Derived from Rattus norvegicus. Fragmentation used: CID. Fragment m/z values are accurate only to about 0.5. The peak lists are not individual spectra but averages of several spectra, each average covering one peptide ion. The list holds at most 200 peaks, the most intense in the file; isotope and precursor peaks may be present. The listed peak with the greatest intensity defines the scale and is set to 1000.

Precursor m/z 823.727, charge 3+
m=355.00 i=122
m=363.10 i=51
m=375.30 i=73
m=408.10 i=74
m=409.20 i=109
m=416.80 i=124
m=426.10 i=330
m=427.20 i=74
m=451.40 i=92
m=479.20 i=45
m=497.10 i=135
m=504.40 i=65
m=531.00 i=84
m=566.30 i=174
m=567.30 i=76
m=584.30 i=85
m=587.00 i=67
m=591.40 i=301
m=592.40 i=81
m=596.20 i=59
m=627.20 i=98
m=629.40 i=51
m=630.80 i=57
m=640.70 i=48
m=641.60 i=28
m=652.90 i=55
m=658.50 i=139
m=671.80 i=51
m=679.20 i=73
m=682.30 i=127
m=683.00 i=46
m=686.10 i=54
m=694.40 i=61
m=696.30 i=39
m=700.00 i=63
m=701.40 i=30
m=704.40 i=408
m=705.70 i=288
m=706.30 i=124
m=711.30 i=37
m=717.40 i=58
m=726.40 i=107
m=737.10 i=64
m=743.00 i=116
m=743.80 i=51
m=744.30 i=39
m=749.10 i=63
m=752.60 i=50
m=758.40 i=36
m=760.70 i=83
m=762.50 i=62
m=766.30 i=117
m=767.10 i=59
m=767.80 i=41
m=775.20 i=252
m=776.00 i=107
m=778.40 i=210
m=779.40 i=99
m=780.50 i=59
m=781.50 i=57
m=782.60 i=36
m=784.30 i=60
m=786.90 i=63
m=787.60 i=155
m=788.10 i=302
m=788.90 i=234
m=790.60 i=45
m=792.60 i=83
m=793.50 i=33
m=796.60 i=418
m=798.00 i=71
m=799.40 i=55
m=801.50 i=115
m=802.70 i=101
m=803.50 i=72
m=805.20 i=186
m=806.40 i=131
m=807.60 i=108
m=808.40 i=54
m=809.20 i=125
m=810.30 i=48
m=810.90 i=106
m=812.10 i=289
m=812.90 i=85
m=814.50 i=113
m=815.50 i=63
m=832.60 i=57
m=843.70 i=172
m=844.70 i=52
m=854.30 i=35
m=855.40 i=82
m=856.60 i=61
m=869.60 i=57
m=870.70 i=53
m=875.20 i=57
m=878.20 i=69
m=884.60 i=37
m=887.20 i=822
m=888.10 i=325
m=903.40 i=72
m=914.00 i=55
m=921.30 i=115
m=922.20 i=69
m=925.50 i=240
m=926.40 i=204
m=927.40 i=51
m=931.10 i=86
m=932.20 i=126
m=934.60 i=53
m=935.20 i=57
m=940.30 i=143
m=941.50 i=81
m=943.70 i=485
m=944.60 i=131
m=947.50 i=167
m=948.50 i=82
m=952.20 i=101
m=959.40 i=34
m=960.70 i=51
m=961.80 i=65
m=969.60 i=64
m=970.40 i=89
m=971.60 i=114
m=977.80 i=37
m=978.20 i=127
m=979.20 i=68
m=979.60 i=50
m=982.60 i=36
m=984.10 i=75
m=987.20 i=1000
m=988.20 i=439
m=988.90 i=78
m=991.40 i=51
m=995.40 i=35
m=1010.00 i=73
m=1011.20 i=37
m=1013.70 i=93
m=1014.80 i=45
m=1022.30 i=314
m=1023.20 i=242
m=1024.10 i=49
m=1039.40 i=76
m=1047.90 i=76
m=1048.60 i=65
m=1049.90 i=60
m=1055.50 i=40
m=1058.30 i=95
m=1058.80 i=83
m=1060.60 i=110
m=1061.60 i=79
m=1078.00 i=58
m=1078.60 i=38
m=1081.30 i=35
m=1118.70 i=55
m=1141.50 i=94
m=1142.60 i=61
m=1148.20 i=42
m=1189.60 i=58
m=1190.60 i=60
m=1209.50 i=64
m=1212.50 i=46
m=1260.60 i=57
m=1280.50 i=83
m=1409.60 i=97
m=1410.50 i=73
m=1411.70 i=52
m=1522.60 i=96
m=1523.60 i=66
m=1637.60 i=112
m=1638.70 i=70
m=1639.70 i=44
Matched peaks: 375.30 -> y3 +SLR | 504.40 -> y4 +E | 591.40 -> y5 +S | 704.40 -> y6 +L | 832.60 -> y7 +K | 416.80 -> y7++ | 947.50 -> y8 +D | 1060.60 -> y9 +L | 531.00 -> y9++ | 1189.60 -> y10 +E | 1260.60 -> y11 +A | 775.20 -> y13++ +C[Carbamidomethyl]Q | 843.70 -> y14++ +H | 887.20 -> y15++ +S | 943.70 -> y16++ +L | 987.20 -> y17++ +S | 658.50 -> y17+++ | 1022.30 -> y18++ +A | 682.30 -> y18+++ | 1058.30 -> y19++ +A | 355.00 -> b3 +Q[Gln->pyro-Glu]NE | 426.10 -> b4 +A | 497.10 -> b5 +A | 584.30 -> b6 +S | 784.30 -> b8 +LS | 921.30 -> b9 +H | 1081.30 -> b10 +C[Carbamidomethyl] | 1209.50 -> b11 +Q | 1280.50 -> b12 +A | 1409.60 -> b13 +E | 1522.60 -> b14 +L | 1637.60 -> b15 +D | 940.30 -> b17++ +KL | 627.20 -> b17+++ | 814.50 -> y7-H2O | 409.20 -> b4-NH3 | 566.30 -> b6-H2O | 931.10 -> b17-H2O++ | 705.70 -> b13++ or y19+++ | 427.20 -> b4 M+1 | 592.40 -> y5 M+1 | 922.20 -> b9 M+1 | 948.50 -> y8 M+1 | 1061.60 -> y9 M+1 | 1410.50 -> b13 M+1 | 1523.60 -> b14 M+1 | 1638.70 -> b15 M+1
ID: Q[Gln->pyro-Glu]NEAASLSHC[Carbamidomethyl]QAELDKLSESLR [very high]
Modified residues: cyclisation to pyroglutamate on Q1 and carbamidomethylation on C10
Elemental formula: C101H165N31O39S
Monoisotopic mass: 2468.1602 Da